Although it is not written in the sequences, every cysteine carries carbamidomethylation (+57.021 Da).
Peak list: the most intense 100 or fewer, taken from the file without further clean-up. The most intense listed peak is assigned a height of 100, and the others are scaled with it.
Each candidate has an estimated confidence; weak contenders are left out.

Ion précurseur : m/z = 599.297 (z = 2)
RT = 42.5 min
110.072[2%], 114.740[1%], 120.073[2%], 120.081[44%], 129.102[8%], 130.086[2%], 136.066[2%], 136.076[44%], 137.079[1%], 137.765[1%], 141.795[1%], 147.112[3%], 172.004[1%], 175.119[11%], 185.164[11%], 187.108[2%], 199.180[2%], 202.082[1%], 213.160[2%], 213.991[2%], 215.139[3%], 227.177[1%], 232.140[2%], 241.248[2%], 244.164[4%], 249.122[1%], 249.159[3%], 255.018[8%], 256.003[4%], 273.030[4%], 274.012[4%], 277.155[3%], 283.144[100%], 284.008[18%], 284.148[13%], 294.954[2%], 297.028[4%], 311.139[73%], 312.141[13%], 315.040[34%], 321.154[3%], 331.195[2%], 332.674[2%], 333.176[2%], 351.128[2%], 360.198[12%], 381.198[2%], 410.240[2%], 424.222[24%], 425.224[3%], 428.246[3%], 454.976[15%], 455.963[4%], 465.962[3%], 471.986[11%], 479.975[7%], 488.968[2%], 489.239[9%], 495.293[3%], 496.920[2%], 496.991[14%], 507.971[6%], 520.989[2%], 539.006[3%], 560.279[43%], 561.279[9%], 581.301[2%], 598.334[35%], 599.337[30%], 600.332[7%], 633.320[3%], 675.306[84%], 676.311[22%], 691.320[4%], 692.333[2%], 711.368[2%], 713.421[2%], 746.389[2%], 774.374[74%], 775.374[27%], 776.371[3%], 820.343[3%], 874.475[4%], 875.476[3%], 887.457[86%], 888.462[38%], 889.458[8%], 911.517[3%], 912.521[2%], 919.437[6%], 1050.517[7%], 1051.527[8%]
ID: FYLVDAEQGR, 99%
Mods: none
Molecular formula: C54H80N14O17
Explained intensity: 71%
Backbone bonds with an ion: 9 of 9
Precursor neutral mass: 1196.579 Da
Order not shown by the fragments: none
Peak assignments: 175.119 [y1]; 232.140 [y2]; 360.198 [y3]; 489.239 [y4]; 560.279 [y5]; 675.306 [y6]; 774.374 [y7]; 887.457 [y8]; 1050.517 [y9]; 311.139 [b2]; 424.222 [b3]; 283.144 [a2]; 185.164 [int(LV-CO)]; 213.160 [int(LV)]; 249.159 [int(YL-CO)]; 277.155 [int(YL)]; 120.081 [immonium F]; 136.076 [immonium Y]; 137.079 [immonium Y iso1]; 284.148 [a2 iso1]; 312.141 [b2 iso1]; 425.224 [b3 iso1]; 561.279 [y5 iso1]; 676.311 [y6 iso1]; 775.374 [y7 iso1]; 776.371 [y7 iso2]; 888.462 [y8 iso1]; 889.458 [y8 iso2]; 1051.527 [y9 iso1]

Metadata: Species: Homo sapiens. Spectra were acquired by HCD fragmentation.